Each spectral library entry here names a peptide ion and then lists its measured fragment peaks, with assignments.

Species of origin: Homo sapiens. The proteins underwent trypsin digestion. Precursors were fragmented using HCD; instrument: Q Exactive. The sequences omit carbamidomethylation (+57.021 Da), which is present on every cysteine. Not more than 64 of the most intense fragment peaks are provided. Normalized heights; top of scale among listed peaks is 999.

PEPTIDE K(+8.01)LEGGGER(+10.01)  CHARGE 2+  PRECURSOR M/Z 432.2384
108.118 138
129.102 139
137.117 999
147.113 76
185.127 210 y1
204.181 56
205.119 57
205.179 69
250.199 56 b2
467.212 57
485.235 451 y5
596.259 64
613.277 50
614.278 834 y6
727.361 664 y7
Confidence in the match: 99%

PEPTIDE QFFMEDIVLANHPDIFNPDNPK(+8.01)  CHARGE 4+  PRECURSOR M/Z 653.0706
101.071 52 a1
104.053 93 imm. M
110.072 354 imm. H
120.081 999 imm. F
129.102 71
136.076 83
137.116 108 y1-18
155.127 97 y1
185.165 127 int. IV-28
201.123 145 int. DI-28
203.117 69
213.087 123 int. PD
213.160 79 int. IV
224.114 61 int. NH-28
229.118 71 int. DI
230.130 53
231.112 107
234.170 84 y2-18
235.082 57
248.139 123 a2
251.121 74 int. FM-28
252.108 79 int. NH
252.179 363 y2
258.124 76 b2-18
261.089 57 int. ME
276.134 145 b2
279.116 52 int. FM
289.654 91 y5^2+
295.146 50 int. FF
305.135 61
323.146 132 int. ANH
327.130 119 int. NPD
349.196 79 y3-17
366.223 143 y3
376.117 128 int. MED
405.191 58 b3-18
406.175 196 b3-17
408.235 167
423.202 199 b3
436.230 93 int. LANH
461.216 80
481.250 50 y4
507.303 59
523.186 103 int. FMED
535.299 76
537.219 73 b4-17
560.316 141
578.301 405 y5
648.307 71
651.323 56 y11^2+
673.403 71
692.343 107 y6
743.863 81 y13^2+
761.399 51
780.299 190 b6-18
798.308 169 b6
800.407 173 y14^2+
822.393 66 y7-17
839.410 58 y7
849.936 57 y15^2+
911.394 51 b7
935.479 54
1027.547 60
1164.576 292 y10
Confidence in the match: 99%

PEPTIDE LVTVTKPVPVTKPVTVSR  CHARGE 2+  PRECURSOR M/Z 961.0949
129.102 237
137.116 33
169.133 30 int. PV-28
173.128 79 int. VT-28
175.119 42 y1
180.102 66
183.113 29 int. VT-18
185.128 33
185.165 94 a2
197.128 53 int. PV
201.123 122 int. VT
212.139 40 int. TK-18
213.159 189 b2
215.139 34
230.149 325 int. TK
261.125 68
284.161 65 int. TVT-18
296.196 258 b3-18
298.176 37 int. PVT
302.170 120 int. TVT
314.206 266 b3
325.223 42 int. KPV
329.218 34 int. VTK
367.271 38
371.156 39
374.211 35
379.235 28
383.230 30
385.280 49 a4
395.264 177 b4-18
397.242 69 int. VPVT
413.275 56 b4
415.255 38
426.269 29 int. VTKP
478.302 37
496.312 71 b5-18
514.321 109 b5
539.246 50
542.330 56 y10^2+
591.272 16
640.387 38 y12^2+
658.388 92 y6
687.366 36
704.436 52 y13^2+
739.470 32 b7
754.960 41 y14^2+
804.492 31 y15^2+
838.545 27 b8
855.021 36 y16^2+
855.467 78
887.528 42 y8
952.083 34 precursor-18^2+
952.593 47
1054.537 28
1083.650 284 y10
1138.582 268
1139.571 26
1182.712 37 y11
1262.747 32 y12-17
1279.769 999 y12
1286.596 114
1407.877 59 y13
1408.851 44
1508.905 63 y14
Confidence in the match: 99%